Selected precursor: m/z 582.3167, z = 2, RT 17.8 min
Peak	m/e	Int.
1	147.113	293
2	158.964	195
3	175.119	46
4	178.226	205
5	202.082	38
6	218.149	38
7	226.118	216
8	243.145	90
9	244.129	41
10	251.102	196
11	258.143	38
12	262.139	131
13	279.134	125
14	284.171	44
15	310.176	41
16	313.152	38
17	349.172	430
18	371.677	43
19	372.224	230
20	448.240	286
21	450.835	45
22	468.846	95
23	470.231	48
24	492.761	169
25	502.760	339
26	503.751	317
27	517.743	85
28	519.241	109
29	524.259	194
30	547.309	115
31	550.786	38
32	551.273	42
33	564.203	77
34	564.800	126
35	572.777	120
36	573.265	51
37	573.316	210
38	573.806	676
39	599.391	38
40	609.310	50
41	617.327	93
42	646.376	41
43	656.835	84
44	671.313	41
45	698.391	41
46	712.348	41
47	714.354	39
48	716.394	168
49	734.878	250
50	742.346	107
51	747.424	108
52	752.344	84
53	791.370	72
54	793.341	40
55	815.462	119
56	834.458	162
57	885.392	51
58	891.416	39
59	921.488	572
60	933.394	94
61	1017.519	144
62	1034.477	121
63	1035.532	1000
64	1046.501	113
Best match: KNSSTVVVSDK 99%
PTMs: none; Elemental formula: C48H86N14O19; Theoretical neutral mass: 1162.6194 Da; Error: -0.4 ppm; Bond coverage: 10 of 10; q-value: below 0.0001; Organism: Mus musculus; Residues the ladder does not order: none
Marked peaks: 147.113 (y1), 262.139 (y2), 349.172 (y3), 448.240 (y4), 547.309 (y5), 646.376 (y6), 747.424 (y7), 834.458 (y8), 921.488 (y9), 1035.532 (y10), 243.145 (b2), 617.327 (b6), 716.394 (b7), 815.462 (b8), 1017.519 (b10), 244.129 (y2-H2O), 226.118 (b2-NH3), 313.152 (b3-NH3), 573.316 (precursor-H2O++), 573.806 (precursor-NH3++), 202.082 (internal NS)

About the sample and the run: Taxon: Mus musculus. Experimental condition: strain: TSGFP trophoblast stem cell line; material: trophoblast stem cells; genotype: Tbl1x-3xFlag overexpression; treatment: PD0325901; dose: 3 µM; extract: anti-FLAG co-immunoprecipitation of nuclear extract, on-bead digest; method: Orbitrap Fusion Lumos. Enzyme: trypsin. For these spectra the fragmentation method was HCD.